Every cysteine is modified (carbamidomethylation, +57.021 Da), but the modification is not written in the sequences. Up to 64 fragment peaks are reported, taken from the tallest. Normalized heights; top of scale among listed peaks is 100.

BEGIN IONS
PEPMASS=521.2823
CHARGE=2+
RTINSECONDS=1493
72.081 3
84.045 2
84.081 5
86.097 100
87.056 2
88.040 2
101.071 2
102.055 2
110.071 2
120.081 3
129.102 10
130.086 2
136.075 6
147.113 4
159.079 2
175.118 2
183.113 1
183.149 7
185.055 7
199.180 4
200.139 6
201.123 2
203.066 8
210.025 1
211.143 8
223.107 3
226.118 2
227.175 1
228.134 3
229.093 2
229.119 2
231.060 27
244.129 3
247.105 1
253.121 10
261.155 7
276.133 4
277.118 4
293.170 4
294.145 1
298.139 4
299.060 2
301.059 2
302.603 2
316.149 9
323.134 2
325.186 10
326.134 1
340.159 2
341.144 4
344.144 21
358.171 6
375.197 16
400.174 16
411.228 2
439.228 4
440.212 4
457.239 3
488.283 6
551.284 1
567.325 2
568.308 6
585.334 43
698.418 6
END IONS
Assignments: 147.113 (y1), 261.155 (y2), 375.197 (y3), 488.283 (y4), 585.334 (y5), 293.170 (y5++), 698.418 (y6), 231.060 (b2), 344.144 (b3), 129.102 (y1-H2O), 130.086 (y1-NH3), 244.129 (y2-NH3), 358.171 (y3-NH3), 568.308 (y5-NH3), 326.134 (b3-H2O), 88.040 (a1), 203.066 (a2), 316.149 (a3), 183.149 (int(LP-CO)), 199.180 (int(LL-CO)), 200.139 (int(LN-CO)), 201.123 (int(DL-CO)), 211.143 (int(LP)), 227.175 (int(LL)), 228.134 (int(LN)), 229.093 (int(NN)), 229.119 (int(DL)), 325.186 (int(PLN)), 439.228 (int(PLNN)), 84.081 (imm(K-NH3)), 86.097 (imm(L/I)), 87.056 (imm(N))
Sequence: DDLLPLNNK
Conf.: very strong
PTMs: none; Chemical formula: C45H76N12O16; Calculated mass: 1040.5502 Da; Error: -0.2 ppm; Matched intensity: 76%; Bonds covered: 7 of 8; Source protein: L-lactate dehydrogenase (PF3D7_1324900, Q76NM3); Position in protein: 96-104; Precursor neutral mass: 1040.550 Da; Stretches of unproven order: none

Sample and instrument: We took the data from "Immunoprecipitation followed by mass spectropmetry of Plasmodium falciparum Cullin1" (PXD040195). Organism(s): Plasmodium falciparum 3D7. Experimental condition: material: parasite lysate (asexual erythrocytic stages); genotype: PfCullin-1 GFP knock-in; treatment: GFP-Trap immunoprecipitation; time: asynchronous culture; medium: RPMI 1640-albumax with human erythrocytes; extract: GFP-Trap eluate, in-gel tryptic digest. Cleavage enzyme: trypsin. Fragment spectra were generated by HCD and measured on Q Exactive HF.